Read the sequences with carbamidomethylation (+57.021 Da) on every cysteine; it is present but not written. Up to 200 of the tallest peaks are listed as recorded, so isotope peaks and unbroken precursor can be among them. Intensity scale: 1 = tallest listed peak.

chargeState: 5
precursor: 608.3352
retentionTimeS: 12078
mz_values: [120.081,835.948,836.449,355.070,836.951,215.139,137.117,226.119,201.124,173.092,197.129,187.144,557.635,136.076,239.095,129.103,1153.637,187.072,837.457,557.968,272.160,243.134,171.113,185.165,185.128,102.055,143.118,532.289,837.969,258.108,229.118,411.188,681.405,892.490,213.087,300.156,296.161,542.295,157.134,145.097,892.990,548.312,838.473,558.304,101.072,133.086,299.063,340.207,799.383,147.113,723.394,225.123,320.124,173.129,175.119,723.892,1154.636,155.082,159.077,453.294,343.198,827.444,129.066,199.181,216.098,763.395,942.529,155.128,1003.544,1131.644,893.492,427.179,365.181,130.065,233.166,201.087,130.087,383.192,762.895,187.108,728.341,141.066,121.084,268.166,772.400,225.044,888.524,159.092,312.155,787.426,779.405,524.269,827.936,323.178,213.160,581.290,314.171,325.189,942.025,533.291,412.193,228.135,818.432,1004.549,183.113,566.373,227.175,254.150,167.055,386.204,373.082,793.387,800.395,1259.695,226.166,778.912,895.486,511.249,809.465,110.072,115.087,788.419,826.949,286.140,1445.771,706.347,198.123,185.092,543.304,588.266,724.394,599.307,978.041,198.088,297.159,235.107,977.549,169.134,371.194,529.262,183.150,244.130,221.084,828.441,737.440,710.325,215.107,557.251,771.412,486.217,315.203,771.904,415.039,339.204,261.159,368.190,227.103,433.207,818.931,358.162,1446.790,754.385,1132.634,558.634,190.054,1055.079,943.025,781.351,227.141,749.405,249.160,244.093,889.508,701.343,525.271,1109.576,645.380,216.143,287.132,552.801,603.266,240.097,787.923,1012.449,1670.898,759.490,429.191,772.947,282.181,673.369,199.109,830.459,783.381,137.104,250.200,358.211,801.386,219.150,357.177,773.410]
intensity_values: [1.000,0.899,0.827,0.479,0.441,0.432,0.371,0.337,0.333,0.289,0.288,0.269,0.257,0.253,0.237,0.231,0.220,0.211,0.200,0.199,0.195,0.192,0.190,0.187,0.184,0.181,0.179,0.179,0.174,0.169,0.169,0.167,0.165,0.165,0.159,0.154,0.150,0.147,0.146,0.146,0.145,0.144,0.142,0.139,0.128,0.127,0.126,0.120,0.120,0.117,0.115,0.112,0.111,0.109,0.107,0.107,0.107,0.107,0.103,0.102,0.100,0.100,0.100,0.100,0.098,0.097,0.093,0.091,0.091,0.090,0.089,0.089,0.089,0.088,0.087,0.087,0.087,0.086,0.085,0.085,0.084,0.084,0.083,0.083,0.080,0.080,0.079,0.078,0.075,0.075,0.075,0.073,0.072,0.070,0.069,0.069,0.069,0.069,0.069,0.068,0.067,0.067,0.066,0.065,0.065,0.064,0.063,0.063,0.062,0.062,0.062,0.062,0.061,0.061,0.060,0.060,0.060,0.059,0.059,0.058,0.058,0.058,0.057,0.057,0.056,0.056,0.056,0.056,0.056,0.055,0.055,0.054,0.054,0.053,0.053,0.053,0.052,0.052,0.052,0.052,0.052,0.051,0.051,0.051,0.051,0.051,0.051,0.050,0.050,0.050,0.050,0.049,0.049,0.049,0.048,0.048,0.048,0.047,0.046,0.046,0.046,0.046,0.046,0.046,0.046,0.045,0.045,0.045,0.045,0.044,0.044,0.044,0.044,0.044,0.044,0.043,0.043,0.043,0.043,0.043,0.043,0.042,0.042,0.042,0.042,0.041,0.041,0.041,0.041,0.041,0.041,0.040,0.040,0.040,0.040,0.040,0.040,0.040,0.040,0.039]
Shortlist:
#1 EIADLGEALATAVIPQWQKDELRETLK	99%
Mods: none
Molecular formula: C135H221N35O44
Calculated monoisotopic mass: 3036.6132 Da
Precursor mass error: +8.7 ppm
Explained intensity: 40%
Protein: Alanine--tRNA ligase, cytoplasmic (AARS1, P49588)
Position in protein: 794-820
Species: Homo sapiens
Neutral mass: 3036.640 Da
Peak identities: Imm-Q at 101.072; a1 at 102.055; y1-H2O at 129.103; y1-NH3 at 130.087; y1 at 147.113; Imm-W at 159.092; a2 at 215.139; a2 isotope at 216.143; b2-H2O at 225.123; int. ATA-H2O at 226.119; int. GEA-H2O at 240.097; b2 at 243.134; int. ATA at 244.130; int. TAV-H2O at 254.150; int. GEA at 258.108; int. TAV at 272.160; int. DLG at 286.140; b3-H2O at 296.161; int. IAD at 300.156; b3 at 314.171; int. IPQ at 339.204; int. ATAV at 343.198; int. ADLG at 357.177; int. DEL at 358.162; int. LGEA at 371.194; b4-H2O at 411.188; b4-H2O isotope at 412.193; b5-H2O at 524.269; b5-H2O isotope at 525.271; y13^3 at 557.635; y13^3 isotope at 557.968; y13^3 2nd isotope at 558.304; y13^3 3rd isotope at 558.634; b6-H2O at 581.290; b6 at 599.307; y11^2 at 723.394; y11^2 isotope at 723.892; y11^2 2nd isotope at 724.394; b7 at 728.341; y12-NH3^2 at 778.912; int. PQWQKD at 783.381; y12^2 at 787.426; y12^2 isotope at 787.923; y12^2 2nd isotope at 788.419; b8 at 799.383; y13-H2O^2 at 826.949; y13-NH3^2 at 827.444; y13^2 at 835.948; y13^2 isotope at 836.449; y13^2 2nd isotope at 836.951; y13^2 3rd isotope at 837.457; y7 at 888.524; y14^2 at 892.490; y14^2 isotope at 892.990; y14^2 2nd isotope at 893.492; y15^2 at 942.025; y15^2 isotope at 942.529; y15^2 2nd isotope at 943.025; y16^2 at 977.549; y8 at 1003.544; y8 isotope at 1004.549; y18-NH3^2 at 1055.079; y9 at 1131.644; y10 at 1259.695; y11 at 1445.771; y13 at 1670.898

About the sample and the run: The biological source of the sample is Homo sapiens. Proteolytic enzyme: trypsin. Fragmentation = HCD.